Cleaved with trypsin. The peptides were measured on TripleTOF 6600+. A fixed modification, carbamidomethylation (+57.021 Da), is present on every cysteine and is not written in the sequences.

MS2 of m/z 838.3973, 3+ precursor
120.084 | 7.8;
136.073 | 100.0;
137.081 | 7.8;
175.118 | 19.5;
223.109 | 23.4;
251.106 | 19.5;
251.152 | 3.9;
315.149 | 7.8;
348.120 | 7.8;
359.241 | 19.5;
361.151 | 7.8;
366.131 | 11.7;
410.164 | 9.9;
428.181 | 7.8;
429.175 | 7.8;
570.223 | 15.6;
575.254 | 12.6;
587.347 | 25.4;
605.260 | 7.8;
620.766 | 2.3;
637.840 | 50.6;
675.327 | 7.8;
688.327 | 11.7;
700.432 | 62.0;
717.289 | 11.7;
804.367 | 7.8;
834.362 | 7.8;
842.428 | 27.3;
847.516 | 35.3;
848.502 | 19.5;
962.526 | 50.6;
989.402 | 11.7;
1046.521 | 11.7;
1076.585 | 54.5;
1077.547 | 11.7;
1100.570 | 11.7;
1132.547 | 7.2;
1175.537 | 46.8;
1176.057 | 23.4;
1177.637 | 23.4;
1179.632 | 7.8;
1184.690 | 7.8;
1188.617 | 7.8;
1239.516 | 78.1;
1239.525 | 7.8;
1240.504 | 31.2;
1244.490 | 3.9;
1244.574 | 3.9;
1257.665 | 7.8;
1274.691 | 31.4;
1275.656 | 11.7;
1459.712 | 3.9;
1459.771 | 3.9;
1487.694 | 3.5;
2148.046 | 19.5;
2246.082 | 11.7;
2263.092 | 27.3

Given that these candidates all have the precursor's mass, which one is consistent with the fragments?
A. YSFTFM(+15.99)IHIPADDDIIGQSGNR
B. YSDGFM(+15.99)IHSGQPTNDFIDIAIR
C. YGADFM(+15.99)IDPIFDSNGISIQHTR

Option B: YSDGFM(+15.99)IHSGQPTNDFIDIAIR. Match counts for b and y ions: 4 for A, 19 for B and 2 for C.

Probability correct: 0.99
Marked peaks: 136.073 [Imm-Y], 175.118 [y1], 223.109 [a2], 251.106 [b2], 251.152 [int. IH], 348.120 [b3-H2O], 359.241 [y3], 366.131 [b3], 428.181 [int. PTND], 570.223 [b5], 587.347 [y5], 637.840 [y11^2], 700.432 [y6], 842.428 [y15^2], 847.516 [y7], 962.526 [y8], 1076.585 [y9], 1175.537 [y21^2], 1177.637 [y10], 1239.516 [b11], 1257.665 [y11-NH3], 1274.691 [y11], 1459.771 [y13], 2148.046 [y19], 2246.082 [y20-NH3], 2263.092 [y20]